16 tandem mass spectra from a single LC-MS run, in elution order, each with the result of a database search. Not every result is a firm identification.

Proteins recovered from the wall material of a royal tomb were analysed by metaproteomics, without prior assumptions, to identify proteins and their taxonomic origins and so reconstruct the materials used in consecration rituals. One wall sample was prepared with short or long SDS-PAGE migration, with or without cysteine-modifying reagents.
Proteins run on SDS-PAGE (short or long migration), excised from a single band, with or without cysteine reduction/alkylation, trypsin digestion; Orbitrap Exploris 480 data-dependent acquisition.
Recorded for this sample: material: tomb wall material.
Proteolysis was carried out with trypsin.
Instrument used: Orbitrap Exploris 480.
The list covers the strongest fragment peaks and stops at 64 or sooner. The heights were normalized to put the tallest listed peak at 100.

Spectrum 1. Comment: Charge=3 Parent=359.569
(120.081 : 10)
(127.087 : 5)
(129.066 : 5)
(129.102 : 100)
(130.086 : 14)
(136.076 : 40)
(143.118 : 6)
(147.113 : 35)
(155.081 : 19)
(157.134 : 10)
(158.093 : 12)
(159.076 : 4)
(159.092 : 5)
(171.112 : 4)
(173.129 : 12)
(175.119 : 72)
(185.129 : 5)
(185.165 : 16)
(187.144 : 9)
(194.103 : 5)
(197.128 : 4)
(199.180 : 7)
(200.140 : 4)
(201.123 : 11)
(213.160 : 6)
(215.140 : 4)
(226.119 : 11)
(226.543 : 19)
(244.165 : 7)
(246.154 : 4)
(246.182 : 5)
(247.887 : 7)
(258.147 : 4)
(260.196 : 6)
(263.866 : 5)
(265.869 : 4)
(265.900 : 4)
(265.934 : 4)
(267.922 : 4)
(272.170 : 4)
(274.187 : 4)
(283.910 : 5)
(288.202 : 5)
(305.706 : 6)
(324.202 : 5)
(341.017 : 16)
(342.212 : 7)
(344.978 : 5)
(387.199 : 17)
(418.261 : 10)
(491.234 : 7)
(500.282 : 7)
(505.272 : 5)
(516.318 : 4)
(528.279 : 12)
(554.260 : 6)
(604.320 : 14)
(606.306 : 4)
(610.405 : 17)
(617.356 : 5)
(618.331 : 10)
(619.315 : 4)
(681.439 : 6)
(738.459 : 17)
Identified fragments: 129.102 y(1)-H2O; 130.086 y(1)-NH3; 147.113 y(1); 244.165 y(2); 305.706 y(5)^2; 418.261 y(8)^2; 610.405 y(5); 681.439 y(6); 738.459 y(7)
Proposed peptides:
* LKPGAPLRPK, 0.90
Calculated mass: 1075.6866 Da

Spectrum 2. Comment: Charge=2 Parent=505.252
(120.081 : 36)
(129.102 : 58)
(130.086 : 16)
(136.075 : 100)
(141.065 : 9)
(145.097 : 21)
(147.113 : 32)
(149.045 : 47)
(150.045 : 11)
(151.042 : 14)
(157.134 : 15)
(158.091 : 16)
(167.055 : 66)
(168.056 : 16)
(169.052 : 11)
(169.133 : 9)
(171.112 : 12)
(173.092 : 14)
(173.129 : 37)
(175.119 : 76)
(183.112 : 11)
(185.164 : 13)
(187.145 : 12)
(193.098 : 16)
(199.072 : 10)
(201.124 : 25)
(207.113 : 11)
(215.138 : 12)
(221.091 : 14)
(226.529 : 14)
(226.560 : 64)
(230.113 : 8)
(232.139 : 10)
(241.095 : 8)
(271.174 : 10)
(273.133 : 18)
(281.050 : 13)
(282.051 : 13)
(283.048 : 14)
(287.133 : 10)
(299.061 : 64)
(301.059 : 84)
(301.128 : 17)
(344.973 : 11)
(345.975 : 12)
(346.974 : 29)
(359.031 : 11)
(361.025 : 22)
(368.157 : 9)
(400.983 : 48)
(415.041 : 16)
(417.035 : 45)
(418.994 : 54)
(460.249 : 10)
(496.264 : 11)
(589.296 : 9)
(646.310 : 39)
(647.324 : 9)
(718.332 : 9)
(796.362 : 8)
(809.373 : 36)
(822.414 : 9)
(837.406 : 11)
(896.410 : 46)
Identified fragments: 136.075 imm(Y); 158.091 y(1)-NH3; 173.129 a(2); 175.119 y(1); 183.112 b(2)-H2O; 201.124 b(2); 287.133 y(2)-NH3; 460.249 y(4); 589.296 y(5); 646.310 y(6); 809.373 y(7); 896.410 y(8)
Proposed peptides:
* ISYGEGVER, 0.95
Calculated mass: 1008.4876 Da

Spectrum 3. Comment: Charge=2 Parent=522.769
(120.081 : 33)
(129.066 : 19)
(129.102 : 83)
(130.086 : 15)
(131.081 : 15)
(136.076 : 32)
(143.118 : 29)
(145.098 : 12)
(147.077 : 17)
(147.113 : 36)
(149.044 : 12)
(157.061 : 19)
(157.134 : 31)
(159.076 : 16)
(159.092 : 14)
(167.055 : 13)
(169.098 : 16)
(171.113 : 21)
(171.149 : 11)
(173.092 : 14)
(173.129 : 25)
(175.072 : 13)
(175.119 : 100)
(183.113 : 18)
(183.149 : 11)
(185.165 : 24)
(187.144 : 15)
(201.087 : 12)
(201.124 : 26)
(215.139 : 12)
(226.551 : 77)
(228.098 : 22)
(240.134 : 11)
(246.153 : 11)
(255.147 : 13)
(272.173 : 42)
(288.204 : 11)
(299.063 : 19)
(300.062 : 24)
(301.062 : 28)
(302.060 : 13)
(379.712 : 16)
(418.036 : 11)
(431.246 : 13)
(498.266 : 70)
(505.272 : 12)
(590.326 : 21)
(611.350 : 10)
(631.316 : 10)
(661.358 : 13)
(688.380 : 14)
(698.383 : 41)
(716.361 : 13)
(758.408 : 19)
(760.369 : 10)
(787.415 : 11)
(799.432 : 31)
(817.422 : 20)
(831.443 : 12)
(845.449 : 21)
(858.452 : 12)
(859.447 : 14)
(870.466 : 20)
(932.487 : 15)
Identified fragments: 147.077 a(2); 157.061 b(2)-H2O; 175.072 b(2); 175.119 y(1); 228.098 b(3)-H2O; 255.147 y(2)-NH3; 272.173 y(2); 498.266 y(4); 611.350 y(5); 698.383 y(6); 799.432 y(7); 870.466 y(8)
Proposed peptides:
* SSATSLPEPR, 0.98
Calculated mass: 1043.5247 Da

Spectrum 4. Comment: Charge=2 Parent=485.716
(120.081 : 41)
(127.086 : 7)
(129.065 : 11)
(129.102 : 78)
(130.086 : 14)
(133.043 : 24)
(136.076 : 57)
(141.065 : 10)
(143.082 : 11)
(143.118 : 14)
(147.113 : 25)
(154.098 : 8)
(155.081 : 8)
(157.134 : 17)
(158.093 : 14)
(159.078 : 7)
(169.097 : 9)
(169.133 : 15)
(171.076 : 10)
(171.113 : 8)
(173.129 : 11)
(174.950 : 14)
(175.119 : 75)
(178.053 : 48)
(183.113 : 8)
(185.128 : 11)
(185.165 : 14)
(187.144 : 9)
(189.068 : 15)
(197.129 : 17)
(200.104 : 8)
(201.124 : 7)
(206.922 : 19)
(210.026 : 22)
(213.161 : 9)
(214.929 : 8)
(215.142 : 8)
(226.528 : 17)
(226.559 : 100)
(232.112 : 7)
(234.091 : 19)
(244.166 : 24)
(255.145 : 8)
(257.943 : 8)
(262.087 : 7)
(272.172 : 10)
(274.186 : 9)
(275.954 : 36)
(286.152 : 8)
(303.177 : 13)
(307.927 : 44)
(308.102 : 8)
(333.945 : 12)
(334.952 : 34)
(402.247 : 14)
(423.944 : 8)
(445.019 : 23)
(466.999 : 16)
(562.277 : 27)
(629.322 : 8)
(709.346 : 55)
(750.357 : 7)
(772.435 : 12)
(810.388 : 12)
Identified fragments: 120.081 imm(F); 133.043 a(1); 158.093 y(1)-NH3; 175.119 y(1); 234.091 a(2); 262.087 b(2); 286.152 y(2)-NH3; 303.177 y(2); 402.247 y(3); 562.277 y(4); 709.346 y(5); 810.388 y(6)
Proposed peptides:
* C(cam)TFC(cam)VQR, 0.95
Calculated mass: 969.4161 Da

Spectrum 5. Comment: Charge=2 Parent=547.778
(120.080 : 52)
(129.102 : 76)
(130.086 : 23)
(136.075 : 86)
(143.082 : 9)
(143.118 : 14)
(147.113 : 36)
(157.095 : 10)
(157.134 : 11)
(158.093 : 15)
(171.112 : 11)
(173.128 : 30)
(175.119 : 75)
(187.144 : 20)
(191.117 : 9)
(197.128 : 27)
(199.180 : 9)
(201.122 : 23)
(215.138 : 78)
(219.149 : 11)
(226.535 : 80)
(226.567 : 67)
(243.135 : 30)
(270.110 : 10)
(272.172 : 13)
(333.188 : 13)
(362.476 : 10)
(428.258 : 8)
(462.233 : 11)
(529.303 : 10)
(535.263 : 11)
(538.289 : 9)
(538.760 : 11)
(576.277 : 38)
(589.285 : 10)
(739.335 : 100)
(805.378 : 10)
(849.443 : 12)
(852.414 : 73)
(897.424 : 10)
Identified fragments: 136.075 imm(Y); 158.093 y(1)-NH3; 175.119 y(1); 215.138 a(2); 243.135 b(2); 333.188 y(3); 462.233 y(4); 576.277 y(5); 739.335 y(6); 852.414 y(7)
Proposed peptides:
* EIIYNESAR, 0.95
Calculated mass: 1093.5404 Da

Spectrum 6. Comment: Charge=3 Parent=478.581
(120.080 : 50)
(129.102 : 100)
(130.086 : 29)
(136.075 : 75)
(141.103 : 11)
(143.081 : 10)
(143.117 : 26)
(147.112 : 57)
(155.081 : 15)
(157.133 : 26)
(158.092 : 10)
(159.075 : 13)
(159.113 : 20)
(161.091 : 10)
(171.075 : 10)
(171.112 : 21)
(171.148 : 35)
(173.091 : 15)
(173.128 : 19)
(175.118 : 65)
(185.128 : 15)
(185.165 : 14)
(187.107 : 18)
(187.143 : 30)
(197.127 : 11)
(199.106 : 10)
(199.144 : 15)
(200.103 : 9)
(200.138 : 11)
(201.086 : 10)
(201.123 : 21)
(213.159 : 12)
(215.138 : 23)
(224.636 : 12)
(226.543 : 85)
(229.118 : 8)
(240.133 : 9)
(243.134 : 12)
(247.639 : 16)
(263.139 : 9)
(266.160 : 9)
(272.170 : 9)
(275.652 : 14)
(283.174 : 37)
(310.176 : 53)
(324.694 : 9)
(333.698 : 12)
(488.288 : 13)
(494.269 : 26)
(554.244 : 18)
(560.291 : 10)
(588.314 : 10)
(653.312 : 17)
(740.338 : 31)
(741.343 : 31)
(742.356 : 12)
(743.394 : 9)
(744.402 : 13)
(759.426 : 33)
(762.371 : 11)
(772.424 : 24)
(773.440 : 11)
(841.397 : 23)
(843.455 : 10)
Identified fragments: 129.102 y(1)-H2O; 130.086 y(1)-NH3; 136.075 imm(Y); 147.112 y(1); 247.639 b(4)^2; 266.160 b(2); 310.176 y(2); 494.269 b(4); 554.244 y(4); 653.312 y(5); 740.338 y(6); 841.397 y(7)
Proposed peptides:
* HKLDVTSVEDYK, 0.98
Calculated mass: 1432.7198 Da

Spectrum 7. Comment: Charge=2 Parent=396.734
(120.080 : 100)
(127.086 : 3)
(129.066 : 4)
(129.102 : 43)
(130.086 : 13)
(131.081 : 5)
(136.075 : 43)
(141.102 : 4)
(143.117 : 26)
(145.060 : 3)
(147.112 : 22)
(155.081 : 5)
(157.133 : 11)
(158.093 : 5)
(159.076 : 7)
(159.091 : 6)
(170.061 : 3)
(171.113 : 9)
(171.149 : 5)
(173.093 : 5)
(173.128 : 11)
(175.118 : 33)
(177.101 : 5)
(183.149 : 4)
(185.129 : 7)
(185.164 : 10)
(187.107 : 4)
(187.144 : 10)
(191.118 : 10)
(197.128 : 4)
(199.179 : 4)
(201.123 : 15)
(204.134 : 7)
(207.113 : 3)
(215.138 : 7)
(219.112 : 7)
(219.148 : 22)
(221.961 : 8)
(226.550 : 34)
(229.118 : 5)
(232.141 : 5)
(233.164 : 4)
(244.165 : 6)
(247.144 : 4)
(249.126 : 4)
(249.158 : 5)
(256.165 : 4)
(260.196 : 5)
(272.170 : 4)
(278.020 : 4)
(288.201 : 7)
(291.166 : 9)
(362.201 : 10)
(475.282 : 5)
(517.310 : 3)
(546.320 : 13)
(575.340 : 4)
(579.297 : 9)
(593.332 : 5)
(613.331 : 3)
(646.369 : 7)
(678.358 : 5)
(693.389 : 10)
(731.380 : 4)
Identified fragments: 120.080 imm(F); 129.102 y(1)-H2O; 130.086 y(1)-NH3; 147.112 y(1); 173.093 y(4)-NH3^2; 187.107 y(2)-NH3; 204.134 y(2); 219.148 a(2); 247.144 b(2); 256.165 int(AIA); 291.166 y(3); 362.201 y(4); 475.282 y(5); 546.320 y(6); 693.389 y(7)
Proposed peptides:
* VFAIASGK, 0.95
Calculated mass: 791.4541 Da

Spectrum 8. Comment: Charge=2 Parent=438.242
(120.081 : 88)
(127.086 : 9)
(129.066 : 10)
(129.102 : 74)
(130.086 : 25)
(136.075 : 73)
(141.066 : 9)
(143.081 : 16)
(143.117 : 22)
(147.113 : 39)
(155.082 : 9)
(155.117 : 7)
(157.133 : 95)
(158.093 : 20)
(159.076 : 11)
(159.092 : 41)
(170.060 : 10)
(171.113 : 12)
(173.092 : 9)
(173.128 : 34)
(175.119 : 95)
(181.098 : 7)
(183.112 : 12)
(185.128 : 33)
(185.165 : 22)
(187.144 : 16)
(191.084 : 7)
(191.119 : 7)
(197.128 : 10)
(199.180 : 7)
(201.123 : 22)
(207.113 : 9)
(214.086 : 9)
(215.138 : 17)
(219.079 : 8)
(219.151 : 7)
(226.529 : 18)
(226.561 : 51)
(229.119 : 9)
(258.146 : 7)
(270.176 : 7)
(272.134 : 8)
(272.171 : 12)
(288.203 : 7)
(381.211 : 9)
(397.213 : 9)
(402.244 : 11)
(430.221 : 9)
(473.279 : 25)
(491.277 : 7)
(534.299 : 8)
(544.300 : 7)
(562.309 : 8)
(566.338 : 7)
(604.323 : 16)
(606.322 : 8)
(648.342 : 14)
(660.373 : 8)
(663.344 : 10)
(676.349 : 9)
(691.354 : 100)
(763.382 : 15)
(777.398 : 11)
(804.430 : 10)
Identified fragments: 157.133 a(2); 158.093 y(1)-NH3; 175.119 y(1); 185.128 b(2); 272.134 y(2)-NH3; 402.244 y(3); 473.279 y(4); 604.323 y(5); 691.354 y(6); 804.430 y(7)
Proposed peptides:
* ALSMAINR, 0.90
Calculated mass: 874.4695 Da

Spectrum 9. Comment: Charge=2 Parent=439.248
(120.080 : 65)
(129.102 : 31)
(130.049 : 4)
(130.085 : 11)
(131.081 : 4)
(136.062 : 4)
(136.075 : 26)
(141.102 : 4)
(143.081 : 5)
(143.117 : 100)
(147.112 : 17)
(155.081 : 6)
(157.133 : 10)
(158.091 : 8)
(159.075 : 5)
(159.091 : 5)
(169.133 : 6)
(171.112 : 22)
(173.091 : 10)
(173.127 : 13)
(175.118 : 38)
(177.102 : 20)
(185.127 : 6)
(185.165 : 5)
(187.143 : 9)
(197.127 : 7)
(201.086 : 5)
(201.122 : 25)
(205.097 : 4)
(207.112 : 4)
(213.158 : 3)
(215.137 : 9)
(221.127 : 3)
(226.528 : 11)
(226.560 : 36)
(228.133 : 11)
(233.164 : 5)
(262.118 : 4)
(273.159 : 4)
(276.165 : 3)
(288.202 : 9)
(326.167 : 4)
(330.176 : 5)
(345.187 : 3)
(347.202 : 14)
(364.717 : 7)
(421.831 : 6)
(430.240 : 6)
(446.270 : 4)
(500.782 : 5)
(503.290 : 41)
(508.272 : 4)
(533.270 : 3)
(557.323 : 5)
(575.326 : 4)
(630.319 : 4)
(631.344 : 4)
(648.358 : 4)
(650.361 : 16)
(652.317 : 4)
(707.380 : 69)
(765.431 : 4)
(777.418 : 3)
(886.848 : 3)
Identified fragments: 120.080 imm(F); 143.117 a(2); 155.081 int(AT-H2O); 158.091 y(1)-NH3; 171.112 b(2); 173.091 int(AT); 175.118 y(1); 177.102 int(GF-CO); 205.097 int(GF); 228.133 b(3); 262.118 int(GFG); 276.165 y(2); 330.176 y(3)-NH3; 345.187 y(7)-H2O^2; 347.202 y(3); 430.240 parent-H2O^2; 446.270 y(4); 503.290 y(5); 650.361 y(6); 707.380 y(7)
Proposed peptides:
* GIGFGVATR, 0.98
Calculated mass: 876.4818 Da

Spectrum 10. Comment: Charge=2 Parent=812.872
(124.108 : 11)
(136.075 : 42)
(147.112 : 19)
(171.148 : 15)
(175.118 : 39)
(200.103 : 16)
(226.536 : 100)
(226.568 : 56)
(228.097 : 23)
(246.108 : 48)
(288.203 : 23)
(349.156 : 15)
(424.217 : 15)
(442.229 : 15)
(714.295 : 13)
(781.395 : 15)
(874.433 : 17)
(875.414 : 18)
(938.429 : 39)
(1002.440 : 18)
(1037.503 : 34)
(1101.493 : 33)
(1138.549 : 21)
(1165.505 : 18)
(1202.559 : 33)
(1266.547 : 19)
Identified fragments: 136.075 imm(Y); 175.118 y(1); 228.097 b(3)-H2O; 246.108 b(3); 288.203 y(2); 442.229 b(5)-H2O; 1002.440 y(7); 1165.505 y(8); 1266.547 y(9)
Proposed peptides:
* SGTLTYQM(ox)M(ox)YELR, 0.95
Calculated mass: 1623.7273 Da

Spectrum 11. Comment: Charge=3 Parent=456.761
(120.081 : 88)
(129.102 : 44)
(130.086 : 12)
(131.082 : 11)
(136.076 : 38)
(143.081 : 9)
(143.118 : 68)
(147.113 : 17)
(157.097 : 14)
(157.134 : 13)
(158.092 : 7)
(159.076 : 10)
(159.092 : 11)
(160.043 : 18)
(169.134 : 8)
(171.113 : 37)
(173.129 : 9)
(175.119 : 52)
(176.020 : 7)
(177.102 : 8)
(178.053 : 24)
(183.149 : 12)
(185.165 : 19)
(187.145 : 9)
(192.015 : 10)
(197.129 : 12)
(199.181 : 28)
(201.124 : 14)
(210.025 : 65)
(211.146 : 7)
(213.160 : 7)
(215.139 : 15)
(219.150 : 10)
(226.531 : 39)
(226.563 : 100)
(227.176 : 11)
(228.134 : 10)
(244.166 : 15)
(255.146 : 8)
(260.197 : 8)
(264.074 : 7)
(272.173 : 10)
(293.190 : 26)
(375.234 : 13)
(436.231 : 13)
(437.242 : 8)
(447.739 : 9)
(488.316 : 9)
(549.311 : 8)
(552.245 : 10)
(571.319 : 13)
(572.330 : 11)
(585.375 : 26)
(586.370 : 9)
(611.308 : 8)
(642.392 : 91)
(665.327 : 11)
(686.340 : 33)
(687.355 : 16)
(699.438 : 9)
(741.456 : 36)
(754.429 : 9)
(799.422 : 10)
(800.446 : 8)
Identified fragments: none made
Proposed peptides: unidentified

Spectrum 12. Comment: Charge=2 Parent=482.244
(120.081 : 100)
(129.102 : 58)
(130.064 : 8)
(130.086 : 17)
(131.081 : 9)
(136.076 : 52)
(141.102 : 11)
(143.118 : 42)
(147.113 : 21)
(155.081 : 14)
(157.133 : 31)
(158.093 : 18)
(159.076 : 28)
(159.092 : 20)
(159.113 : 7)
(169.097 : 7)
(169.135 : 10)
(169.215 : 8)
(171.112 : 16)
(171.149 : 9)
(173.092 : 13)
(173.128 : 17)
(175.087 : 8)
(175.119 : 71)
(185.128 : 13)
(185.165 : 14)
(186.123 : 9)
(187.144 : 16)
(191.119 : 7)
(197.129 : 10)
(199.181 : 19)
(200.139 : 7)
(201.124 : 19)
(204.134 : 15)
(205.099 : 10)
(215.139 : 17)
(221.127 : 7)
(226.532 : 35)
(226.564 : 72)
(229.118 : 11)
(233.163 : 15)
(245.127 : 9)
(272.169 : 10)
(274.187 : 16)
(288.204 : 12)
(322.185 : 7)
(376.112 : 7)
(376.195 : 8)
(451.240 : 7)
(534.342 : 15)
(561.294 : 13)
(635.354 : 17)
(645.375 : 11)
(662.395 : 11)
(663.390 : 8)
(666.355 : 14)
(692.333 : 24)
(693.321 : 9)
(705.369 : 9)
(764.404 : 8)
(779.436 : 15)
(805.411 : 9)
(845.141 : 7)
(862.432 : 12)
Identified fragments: 129.102 y(1)-H2O; 130.086 y(1)-NH3; 131.081 a(2); 147.113 y(1); 159.076 b(2); 186.123 y(2)-H2O; 204.134 y(2); 561.294 y(5); 692.333 y(6); 805.411 y(7); 862.432 y(8)
Proposed peptides:
* TGLMDELGK, 0.90
Calculated mass: 962.4743 Da

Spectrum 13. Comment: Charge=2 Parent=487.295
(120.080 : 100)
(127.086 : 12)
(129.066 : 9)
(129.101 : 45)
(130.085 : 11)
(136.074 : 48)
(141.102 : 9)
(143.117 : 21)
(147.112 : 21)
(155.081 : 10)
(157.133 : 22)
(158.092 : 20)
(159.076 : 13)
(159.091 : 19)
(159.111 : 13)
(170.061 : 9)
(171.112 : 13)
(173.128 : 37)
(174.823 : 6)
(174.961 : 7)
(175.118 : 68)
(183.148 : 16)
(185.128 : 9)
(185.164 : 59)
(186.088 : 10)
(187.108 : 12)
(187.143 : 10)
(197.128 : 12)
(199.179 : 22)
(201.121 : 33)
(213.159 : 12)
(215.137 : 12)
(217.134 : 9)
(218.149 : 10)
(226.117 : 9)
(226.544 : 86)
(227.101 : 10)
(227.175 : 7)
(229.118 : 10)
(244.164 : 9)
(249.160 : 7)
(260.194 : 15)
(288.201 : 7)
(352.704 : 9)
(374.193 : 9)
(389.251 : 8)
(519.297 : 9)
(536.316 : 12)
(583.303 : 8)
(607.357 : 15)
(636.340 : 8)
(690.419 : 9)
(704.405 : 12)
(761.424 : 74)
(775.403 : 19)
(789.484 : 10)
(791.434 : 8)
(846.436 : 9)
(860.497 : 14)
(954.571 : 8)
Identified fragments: 120.080 imm(F); 158.092 y(1)-NH3; 175.118 y(1); 185.164 a(2); 213.159 b(2); 226.117 int(GPA); 288.201 y(2); 352.704 y(6)^2; 389.251 y(3); 519.297 y(4)-NH3; 536.316 y(4); 607.357 y(5); 704.405 y(6); 761.424 y(7); 860.497 y(8)
Proposed peptides:
* IVGPAFTLR, 0.99
Calculated mass: 972.5757 Da

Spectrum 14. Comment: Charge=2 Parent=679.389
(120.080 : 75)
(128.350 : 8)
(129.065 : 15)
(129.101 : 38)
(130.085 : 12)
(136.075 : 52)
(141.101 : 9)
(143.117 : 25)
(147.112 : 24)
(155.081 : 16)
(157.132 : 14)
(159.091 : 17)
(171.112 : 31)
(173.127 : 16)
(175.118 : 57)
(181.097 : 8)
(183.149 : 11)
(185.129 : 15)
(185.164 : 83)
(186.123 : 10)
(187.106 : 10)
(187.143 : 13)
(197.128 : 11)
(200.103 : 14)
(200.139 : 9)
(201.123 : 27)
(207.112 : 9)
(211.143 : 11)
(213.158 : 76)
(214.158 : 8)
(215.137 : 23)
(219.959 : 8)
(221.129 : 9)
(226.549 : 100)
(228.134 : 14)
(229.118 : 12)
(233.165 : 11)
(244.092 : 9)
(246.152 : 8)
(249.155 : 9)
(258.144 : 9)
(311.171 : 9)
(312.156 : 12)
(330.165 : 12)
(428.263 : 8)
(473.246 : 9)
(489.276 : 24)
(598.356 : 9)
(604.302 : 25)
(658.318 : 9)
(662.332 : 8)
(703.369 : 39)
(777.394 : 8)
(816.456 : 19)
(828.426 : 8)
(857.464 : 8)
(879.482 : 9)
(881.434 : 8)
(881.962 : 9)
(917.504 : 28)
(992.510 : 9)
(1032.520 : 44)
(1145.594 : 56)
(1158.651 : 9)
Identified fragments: 175.118 y(1); 185.164 a(2); 213.158 b(2); 312.156 int(SIE-H2O); 330.165 int(SIE); 473.246 y(8)^2; 489.276 y(4); 604.302 y(5); 703.369 y(6); 1032.520 y(9)
Proposed peptides:
* LVLSIEVDEGKR, 0.90
Calculated mass: 1356.7613 Da

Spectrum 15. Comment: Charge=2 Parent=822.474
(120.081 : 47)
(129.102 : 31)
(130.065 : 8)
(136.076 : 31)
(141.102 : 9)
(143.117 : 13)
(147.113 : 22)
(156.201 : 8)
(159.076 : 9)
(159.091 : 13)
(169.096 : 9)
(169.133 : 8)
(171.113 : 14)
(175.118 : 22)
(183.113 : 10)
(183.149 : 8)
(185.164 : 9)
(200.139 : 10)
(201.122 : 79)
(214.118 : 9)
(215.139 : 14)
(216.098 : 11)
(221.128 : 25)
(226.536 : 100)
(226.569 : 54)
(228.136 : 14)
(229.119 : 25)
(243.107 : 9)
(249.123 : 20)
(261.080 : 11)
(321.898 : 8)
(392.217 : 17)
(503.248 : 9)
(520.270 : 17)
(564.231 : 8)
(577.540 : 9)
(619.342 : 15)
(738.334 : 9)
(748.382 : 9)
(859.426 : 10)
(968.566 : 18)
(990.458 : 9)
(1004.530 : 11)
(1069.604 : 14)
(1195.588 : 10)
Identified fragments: none made
Proposed peptides: no peptide assigned

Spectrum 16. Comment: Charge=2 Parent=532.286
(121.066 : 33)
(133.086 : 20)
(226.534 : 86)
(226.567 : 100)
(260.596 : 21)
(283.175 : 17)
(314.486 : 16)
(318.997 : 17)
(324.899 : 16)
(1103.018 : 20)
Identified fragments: none made
Proposed peptides: unidentified